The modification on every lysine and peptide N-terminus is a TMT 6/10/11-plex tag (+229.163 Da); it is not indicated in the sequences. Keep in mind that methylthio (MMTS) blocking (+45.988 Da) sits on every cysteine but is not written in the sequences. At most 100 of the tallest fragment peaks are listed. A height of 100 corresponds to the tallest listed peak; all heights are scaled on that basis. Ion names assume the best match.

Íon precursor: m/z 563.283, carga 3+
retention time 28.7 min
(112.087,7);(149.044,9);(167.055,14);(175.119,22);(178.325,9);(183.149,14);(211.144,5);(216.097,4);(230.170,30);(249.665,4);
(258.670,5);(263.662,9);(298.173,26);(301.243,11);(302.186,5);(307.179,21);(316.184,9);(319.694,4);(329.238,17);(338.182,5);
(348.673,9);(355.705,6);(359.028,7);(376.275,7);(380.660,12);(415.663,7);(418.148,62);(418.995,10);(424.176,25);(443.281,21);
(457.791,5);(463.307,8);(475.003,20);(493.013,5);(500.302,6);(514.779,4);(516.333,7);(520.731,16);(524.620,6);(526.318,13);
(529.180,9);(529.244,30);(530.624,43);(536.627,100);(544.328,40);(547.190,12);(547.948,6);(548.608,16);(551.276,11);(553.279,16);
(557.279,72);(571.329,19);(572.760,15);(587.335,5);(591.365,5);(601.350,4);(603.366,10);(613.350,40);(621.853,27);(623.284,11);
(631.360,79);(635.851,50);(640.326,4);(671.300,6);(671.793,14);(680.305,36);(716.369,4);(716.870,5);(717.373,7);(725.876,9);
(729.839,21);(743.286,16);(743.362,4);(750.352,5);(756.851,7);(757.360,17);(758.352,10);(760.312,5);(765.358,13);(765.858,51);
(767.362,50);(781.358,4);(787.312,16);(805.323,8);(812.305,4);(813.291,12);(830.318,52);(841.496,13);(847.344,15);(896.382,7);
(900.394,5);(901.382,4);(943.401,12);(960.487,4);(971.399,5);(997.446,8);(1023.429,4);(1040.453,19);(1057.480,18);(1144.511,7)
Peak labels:
  175.119 y1 +R
  418.148 y2 +Y[Phospho]
  547.190 y3 +E
  760.312 y5 +GR
  380.660 y5(2+)
  847.344 y6 +S
  424.176 y6(2+)
  1057.480 y8 +PI
  529.244 y8(2+)
  1144.511 y9 +S
  572.760 y9(2+)
  623.284 y10(2+) +T
  680.305 y11(2+) +N
  329.238 b1 +V
  443.281 b2 +N
  544.328 b3 +T
  631.360 b4 +S
  841.496 b6 +PI
  571.329 b9(2+) +SGR
  635.851 b10(2+) +E
  757.360 b11(2+) +Y[Phospho]
  529.180 y3-18
  743.286 y5-17
  830.318 y6-17
  415.663 y6-17(2+)
  943.401 y7-17
  1040.453 y8-17
  520.731 y8-17(2+)
  671.300 y11-18(2+)
  671.793 y11-17(2+)
  526.318 b3-18
  613.350 b4-18
  301.243 a1
  516.333 a3
  603.366 a4
  530.624 p-98(3+)
  557.279 p-18(3+)
  183.149 internal-PI-28
  211.144 internal-PI
  216.097 internal-NT
  298.173 internal-SPI
  112.087 imm. R-17
  230.170 whole tag
Sequence: VNTSPISGREY[Phospho]R [0.99]
Chemical formula: C66[13C]4H116N20[15N]O25P; Cleavages seen: 9 of 11; Neutral mass: 1686.827 Da; Order not shown by the fragments: P5-I6, G8-R9

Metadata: The sample was obtained from Mus musculus. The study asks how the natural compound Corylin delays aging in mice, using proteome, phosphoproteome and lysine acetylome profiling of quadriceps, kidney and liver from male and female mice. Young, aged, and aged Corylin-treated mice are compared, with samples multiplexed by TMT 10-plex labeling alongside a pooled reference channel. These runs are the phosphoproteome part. The protein sample was treated with trypsin for digestion. Measurements were performed with Orbitrap Fusion Lumos as the instrument.